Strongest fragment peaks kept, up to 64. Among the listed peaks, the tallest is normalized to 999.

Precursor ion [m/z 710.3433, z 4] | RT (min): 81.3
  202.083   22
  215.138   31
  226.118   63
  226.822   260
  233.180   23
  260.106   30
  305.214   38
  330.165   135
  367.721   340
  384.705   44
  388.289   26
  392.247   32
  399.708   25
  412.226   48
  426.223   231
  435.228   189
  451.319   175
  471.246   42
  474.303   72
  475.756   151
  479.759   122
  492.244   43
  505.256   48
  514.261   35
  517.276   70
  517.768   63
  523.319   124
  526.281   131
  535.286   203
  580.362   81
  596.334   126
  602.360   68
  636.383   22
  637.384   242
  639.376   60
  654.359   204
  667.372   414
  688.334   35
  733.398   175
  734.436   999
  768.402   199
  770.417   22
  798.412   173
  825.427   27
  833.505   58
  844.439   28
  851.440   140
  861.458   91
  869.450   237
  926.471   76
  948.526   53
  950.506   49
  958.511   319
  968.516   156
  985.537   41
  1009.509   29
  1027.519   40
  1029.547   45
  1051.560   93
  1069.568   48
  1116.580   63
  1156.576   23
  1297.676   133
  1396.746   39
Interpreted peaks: 667.372: b_4; 958.511: y_8; 733.398: y_6; 798.412: b_5; 596.334: b_3; 479.759: y_8++; 861.458: y_7; 926.471: b_6; 474.303: y_4; 602.360: y_5; 1116.580: y_10; 639.376: a_4; 1029.547: y_9; 471.246: y_8-NH3++; 1027.519: b_7; 305.214: whole tag; 392.247: b_1; 260.106: int(GAM); 1009.509: b_7-H2O; 844.439: y_7-NH3; 1156.576: b_8-H2O; 770.417: a_5
Candidate: [+304.2071]-SFGAMQTFNSSEMSAPQMQSVLR
Confidence: 99%
Other candidates: -
Mods: a TMTpro tag on the N-terminus; Formula: C114[13C]7H193N31[15N]2O39S3; Theoretical neutral mass: 2837.3471 Da; Error: -1.1 ppm; Intensity explained: 28%; Bond coverage: 13 of 22; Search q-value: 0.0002; Precursor neutral mass: 2837.344 Da; Order not fixed by the main ion series: F2-G3, F8-M13, S20-R23
Looks chimeric with: [+304.2071]-FAMNTVTLDVPGEK[+304.2071] [z=3] - 451.319: y_1; 523.319: b_2; 580.362: y_2; 637.384: y_3; 654.359: b_3; 734.436: y_4; 768.402: b_4; 833.505: y_5; 869.450: b_5; 948.526: y_6; 968.516: b_6; 1069.568: b_7; 1297.676: b_9; 1396.746: b_10

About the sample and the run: Digestion protease: trypsin. Measurements were performed with Orbitrap Fusion Lumos as the instrument.